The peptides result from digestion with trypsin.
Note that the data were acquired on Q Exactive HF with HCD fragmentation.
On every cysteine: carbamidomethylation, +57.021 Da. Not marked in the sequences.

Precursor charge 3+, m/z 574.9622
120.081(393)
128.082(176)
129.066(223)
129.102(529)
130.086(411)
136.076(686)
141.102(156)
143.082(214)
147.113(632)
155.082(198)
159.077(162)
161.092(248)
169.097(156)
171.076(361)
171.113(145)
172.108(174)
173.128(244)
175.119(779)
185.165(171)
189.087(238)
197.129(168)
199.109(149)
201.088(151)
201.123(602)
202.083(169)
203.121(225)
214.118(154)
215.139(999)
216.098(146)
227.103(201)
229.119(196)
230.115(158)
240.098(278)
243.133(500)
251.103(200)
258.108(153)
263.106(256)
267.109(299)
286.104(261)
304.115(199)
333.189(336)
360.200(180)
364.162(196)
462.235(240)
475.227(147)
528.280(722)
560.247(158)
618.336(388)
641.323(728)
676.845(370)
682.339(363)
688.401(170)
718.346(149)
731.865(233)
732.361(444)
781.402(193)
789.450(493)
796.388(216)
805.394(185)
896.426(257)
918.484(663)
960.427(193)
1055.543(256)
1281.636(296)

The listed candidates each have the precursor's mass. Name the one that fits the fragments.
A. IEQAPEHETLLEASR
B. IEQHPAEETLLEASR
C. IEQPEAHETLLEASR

Answer: A (IEQAPEHETLLEASR). Matches among the b and y ions: 13 for A, 9 for B and 11 for C.

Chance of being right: 0.99
Assigned peaks: 175.119 y1 | 215.139 a2 | 243.133 b2 | 333.189 y3 | 364.162 internal PEH | 462.235 y4 | 528.280 y9^2 | 641.323 y11^2 | 676.845 y12^2 | 688.401 y6 | 731.865 y13-H2O^2 | 732.361 y13-NH3^2 | 789.450 y7 | 796.388 y14-H2O^2 | 805.394 b7 | 918.484 y8 | 1055.543 y9 | 1281.636 y11